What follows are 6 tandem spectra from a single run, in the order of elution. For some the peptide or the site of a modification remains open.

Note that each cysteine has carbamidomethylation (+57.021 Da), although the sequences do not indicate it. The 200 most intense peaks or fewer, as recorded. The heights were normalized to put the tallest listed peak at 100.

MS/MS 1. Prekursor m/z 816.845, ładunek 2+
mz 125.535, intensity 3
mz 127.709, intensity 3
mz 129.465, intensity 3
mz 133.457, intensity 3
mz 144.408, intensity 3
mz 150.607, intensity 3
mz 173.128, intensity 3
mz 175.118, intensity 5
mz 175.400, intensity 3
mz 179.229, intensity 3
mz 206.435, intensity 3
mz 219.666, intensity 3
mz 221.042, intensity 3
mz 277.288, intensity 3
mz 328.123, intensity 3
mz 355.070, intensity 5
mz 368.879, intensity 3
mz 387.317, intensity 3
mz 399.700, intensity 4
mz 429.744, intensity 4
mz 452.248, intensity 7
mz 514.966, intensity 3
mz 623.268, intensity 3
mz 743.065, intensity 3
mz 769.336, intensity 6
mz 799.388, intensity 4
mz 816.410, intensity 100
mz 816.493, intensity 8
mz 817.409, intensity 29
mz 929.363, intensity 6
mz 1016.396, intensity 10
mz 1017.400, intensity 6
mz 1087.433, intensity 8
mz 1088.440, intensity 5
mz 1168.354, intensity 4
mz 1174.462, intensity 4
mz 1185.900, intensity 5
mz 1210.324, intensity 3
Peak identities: 173.128 a2, 452.248 y4, 769.336 y7, 929.363 y8, 1016.396 y9, 1017.400 y9 M+1, 1087.433 y10, 1088.440 y10 M+1, 1174.462 y11
Ranked matches:
- LSGSNSASCSDDGTFK (prob. 90%)

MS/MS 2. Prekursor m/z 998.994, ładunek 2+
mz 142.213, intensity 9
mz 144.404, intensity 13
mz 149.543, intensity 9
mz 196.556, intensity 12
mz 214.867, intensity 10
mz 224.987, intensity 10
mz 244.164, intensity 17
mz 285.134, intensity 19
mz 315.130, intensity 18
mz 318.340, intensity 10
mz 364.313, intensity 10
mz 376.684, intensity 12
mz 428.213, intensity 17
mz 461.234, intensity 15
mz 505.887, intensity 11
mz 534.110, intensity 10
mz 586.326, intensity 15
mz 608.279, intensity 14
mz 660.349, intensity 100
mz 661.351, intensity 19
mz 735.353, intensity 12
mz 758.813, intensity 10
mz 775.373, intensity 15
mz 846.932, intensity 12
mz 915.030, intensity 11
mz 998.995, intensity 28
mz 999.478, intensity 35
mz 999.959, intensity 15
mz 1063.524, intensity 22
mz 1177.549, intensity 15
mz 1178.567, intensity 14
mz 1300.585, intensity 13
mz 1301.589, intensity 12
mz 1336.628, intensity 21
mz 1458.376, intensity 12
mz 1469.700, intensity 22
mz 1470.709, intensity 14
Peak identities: 315.130 b4, 428.213 b5, 660.349 y6, 661.351 y6 M+1, 735.353 y13^2, 775.373 y7, 1336.628 b13, 1469.700 y13, 1470.709 y13 M+1
Ranked matches:
- AGADIVGINCHLDPMTGVR picked at isotope +1 (prob. 90%)

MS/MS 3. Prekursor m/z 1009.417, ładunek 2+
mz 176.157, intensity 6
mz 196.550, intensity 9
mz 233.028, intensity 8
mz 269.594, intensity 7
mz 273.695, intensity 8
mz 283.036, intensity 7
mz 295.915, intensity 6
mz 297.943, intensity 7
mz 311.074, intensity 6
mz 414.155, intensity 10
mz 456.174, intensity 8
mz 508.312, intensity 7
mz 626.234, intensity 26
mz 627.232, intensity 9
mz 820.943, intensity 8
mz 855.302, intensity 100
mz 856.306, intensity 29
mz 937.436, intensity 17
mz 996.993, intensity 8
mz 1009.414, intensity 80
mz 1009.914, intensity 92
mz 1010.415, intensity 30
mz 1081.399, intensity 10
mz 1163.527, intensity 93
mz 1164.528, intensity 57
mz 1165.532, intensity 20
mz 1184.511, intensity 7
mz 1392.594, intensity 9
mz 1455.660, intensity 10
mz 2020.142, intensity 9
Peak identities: 414.155 b3, 456.174 internal NDPE, 626.234 b5, 627.232 b5 M+1, 855.302 b7, 856.306 b7 M+1, 937.436 y7, 1009.414 precursor^2, 1009.914 precursor^2 M+1, 1010.415 precursor^2 M+2, 1081.399 b9, 1163.527 y9, 1164.528 y9 M+1, 1165.532 y9 M+2, 1392.594 y11
Ranked matches:
- CRN(-17.03)PDNDPEGPWCYVR (prob. 40%)
- something else (prob. 60%)

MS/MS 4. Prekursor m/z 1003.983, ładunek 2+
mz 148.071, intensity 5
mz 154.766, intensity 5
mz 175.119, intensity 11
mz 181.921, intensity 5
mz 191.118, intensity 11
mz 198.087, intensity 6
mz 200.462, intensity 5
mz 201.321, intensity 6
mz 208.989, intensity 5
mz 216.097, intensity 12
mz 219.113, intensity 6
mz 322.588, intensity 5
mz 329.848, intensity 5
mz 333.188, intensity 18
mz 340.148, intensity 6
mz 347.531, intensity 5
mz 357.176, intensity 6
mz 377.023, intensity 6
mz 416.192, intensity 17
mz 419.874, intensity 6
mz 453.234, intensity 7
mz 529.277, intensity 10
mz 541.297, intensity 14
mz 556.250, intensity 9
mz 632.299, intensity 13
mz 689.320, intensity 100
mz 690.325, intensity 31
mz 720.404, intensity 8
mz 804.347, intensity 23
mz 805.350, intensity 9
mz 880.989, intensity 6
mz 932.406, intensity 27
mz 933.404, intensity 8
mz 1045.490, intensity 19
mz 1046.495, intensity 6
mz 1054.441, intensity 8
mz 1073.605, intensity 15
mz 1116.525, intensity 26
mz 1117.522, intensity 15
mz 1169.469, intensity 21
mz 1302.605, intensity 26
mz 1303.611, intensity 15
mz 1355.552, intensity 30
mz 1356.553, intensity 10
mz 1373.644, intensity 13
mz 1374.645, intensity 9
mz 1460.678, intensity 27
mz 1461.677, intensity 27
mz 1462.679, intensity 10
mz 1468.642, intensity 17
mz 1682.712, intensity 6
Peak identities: 175.119 y1, 191.118 a2, 198.087 internal NT-H2O, 216.097 internal NT, 219.113 b2, 333.188 y3, 357.176 internal LQN(+0.98), 416.192 b4-H2O, 529.277 b5-H2O, 632.299 y6, 689.320 y7, 690.325 y7 M+1, 804.347 y8, 805.350 y8 M+1, 932.406 y9, 933.404 y9 M+1, 1045.490 y10, 1046.495 y10 M+1, 1116.525 y11, 1117.522 y11 M+1, 1302.605 y12, 1303.611 y12 M+1, 1373.644 y13, 1374.645 y13 M+1, 1460.678 y14, 1461.677 y14 M+1, 1462.679 y14 M+2
Ranked matches:
- AFNTLSAWALQN(+0.98)GPSDASR (prob. 99%)

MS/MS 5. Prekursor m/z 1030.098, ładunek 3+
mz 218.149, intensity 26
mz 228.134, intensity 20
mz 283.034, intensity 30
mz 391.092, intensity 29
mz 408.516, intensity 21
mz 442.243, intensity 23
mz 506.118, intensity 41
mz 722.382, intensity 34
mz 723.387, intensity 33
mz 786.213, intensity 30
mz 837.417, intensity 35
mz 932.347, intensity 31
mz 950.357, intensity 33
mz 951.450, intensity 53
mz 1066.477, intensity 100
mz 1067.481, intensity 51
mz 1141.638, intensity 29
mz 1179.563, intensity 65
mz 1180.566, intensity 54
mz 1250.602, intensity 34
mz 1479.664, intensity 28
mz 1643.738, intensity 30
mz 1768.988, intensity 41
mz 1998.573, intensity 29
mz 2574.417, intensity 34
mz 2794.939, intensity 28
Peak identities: 218.149 y2, 228.134 internal NL, 391.092 internal DCD, 506.118 internal DCDD, 722.382 y6, 723.387 y6 M+1, 837.417 y7, 951.450 y8, 1066.477 y9, 1067.481 y9 M+1, 1179.563 y10, 1180.566 y10 M+1, 1250.602 y11, 1479.664 y13
Ranked matches:
- TLDCDDM(+15.99)VYCGVYDNALDNDNYNLAK picked at isotope +1 (prob. 90%)

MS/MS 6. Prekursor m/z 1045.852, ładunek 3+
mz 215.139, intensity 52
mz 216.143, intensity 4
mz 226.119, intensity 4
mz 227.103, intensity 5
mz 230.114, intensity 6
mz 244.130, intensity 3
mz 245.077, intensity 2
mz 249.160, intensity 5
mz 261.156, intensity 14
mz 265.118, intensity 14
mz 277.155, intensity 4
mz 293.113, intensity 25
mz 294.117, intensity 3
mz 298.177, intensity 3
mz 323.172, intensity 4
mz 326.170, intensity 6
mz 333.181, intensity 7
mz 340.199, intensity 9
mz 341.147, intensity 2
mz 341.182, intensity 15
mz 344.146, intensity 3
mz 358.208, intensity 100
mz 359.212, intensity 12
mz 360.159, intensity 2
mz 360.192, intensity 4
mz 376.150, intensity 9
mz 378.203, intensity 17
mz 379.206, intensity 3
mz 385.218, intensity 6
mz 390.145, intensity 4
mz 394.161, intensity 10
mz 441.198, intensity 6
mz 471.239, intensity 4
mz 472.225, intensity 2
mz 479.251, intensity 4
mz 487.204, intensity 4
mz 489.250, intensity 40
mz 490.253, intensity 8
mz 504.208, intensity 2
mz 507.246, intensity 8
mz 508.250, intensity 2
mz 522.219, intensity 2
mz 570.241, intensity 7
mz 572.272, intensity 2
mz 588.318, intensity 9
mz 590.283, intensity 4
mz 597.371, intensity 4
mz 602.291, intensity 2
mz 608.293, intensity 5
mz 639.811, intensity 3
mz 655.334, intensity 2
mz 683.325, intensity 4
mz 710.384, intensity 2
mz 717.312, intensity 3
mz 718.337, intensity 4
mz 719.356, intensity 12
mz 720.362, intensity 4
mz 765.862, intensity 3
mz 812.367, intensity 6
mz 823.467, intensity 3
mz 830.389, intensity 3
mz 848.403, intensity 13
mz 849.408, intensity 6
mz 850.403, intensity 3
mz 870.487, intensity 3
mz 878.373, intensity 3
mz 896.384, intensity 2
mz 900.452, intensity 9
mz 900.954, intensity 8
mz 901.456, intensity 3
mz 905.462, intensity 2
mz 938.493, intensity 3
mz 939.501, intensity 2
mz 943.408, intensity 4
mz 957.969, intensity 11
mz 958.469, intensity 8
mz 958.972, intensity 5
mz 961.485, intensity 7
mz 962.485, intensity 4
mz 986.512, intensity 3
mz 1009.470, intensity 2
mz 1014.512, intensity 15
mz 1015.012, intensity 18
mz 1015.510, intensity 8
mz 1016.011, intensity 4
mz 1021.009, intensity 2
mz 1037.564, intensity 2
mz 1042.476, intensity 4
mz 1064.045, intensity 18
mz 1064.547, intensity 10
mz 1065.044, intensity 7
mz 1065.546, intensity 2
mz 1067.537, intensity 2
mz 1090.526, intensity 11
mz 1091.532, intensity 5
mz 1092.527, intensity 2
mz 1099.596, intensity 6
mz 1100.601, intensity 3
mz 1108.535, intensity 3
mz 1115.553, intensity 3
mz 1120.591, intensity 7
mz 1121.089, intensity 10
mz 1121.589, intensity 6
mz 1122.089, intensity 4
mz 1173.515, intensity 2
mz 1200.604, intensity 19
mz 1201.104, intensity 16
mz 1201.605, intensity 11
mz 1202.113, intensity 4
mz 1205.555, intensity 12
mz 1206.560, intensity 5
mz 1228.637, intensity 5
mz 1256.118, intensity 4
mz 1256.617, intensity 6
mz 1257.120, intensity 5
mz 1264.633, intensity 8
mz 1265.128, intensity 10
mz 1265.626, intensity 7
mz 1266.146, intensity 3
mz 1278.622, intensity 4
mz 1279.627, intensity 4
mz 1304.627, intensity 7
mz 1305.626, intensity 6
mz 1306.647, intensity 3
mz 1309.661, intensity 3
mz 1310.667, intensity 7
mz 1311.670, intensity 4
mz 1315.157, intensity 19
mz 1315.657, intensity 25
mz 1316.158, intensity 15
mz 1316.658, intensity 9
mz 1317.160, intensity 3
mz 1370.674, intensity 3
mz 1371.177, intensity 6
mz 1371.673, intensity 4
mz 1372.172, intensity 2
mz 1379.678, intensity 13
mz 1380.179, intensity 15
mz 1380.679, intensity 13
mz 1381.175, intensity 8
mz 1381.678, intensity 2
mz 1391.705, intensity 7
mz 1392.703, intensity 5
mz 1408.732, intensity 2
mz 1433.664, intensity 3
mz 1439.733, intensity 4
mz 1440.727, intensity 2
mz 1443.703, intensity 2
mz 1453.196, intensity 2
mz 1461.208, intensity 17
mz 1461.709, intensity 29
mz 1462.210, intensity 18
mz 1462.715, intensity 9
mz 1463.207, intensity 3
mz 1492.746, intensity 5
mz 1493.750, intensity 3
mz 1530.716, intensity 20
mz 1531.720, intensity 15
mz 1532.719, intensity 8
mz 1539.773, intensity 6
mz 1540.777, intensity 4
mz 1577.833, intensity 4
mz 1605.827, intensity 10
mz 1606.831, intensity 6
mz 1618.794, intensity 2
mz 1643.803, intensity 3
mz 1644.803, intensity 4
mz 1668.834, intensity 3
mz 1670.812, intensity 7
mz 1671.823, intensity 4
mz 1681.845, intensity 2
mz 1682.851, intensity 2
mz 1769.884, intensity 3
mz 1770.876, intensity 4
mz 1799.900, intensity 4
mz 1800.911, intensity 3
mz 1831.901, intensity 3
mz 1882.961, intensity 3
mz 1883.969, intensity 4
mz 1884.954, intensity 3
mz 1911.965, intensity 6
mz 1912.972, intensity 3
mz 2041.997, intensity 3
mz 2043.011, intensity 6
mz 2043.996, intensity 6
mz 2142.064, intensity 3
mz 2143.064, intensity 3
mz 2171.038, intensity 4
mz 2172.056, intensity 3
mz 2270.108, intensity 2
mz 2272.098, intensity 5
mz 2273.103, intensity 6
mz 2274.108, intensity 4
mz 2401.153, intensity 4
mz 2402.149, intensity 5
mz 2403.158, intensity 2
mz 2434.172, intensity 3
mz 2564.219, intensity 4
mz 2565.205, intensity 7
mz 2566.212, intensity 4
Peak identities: -
Ranked matches: none found

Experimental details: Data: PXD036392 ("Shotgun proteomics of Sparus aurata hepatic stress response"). Taxon: Sparus aurata. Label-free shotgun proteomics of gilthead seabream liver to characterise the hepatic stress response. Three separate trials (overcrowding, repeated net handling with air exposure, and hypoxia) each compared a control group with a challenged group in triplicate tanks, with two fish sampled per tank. Liver proteins extracted in urea/thiourea/CHAPS, cleaned up, SP3 digestion with Trypsin/LysC; 500 ng peptides on nanoLC (50 cm C18 EASY-Spray) coupled to Q Exactive, positive-mode DDA top-10 HCD, label-free. Recorded for this sample: material: liver; trial: net handling; time: 45 days. Digestion of the proteins employed trypsin. Acquired on Q Exactive.